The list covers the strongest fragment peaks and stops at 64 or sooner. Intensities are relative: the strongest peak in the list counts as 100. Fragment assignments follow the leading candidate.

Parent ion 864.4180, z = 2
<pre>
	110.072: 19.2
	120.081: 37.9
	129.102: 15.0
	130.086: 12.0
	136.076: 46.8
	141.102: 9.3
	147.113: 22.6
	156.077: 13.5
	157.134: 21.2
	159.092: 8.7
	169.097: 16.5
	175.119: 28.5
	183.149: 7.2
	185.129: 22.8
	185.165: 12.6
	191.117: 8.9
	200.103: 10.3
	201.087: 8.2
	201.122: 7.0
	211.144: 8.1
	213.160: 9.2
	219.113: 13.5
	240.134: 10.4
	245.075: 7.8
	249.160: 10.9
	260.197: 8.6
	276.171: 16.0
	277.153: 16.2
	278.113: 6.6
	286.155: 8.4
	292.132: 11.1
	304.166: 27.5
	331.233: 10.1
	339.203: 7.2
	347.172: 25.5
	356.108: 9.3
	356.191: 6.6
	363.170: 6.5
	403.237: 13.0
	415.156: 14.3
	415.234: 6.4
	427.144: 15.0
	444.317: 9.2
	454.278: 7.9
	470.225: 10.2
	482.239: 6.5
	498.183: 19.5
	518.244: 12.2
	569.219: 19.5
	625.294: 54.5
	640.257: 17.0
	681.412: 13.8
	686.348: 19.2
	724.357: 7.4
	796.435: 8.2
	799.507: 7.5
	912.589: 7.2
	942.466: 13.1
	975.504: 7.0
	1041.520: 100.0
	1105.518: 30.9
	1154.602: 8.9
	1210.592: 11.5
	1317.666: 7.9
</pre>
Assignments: 175.119 (y1), 1105.518 (y9), 219.113 (b2), 347.172 (b3), 1041.520 (y9-CH4SO), 1154.602 (y10-CH4SO), 1317.666 (y11-CH4SO), 191.117 (a2), 120.081 (F immonium), 136.076 (Y immonium)
Potential peptides: {"FAQYLPMVM(+15.99)EPVMR": 0.50, "FAQYLPM(+15.99)VMEPVMR": 0.20, "FAQYLPMVMEPVM(+15.99)R": 0.15}
Too few site-determining ions to place the modification firmly.
Measured neutral mass: 1726.821 Da

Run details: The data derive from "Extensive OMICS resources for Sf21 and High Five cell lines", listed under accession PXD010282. Species in the dataset: Spodoptera frugiperda and Trichoplusia ni. Experimental condition: strain: Sf21; material: cells; extract: tryptic peptides, high pH reversed-phase prefractionated; method: MaxQuant Andromeda peak list, HCD FTMS. The proteins had been digested by trypsin. Multiply charged fragments may be listed at their singly charged m/z, since the data were charge-deconvoluted.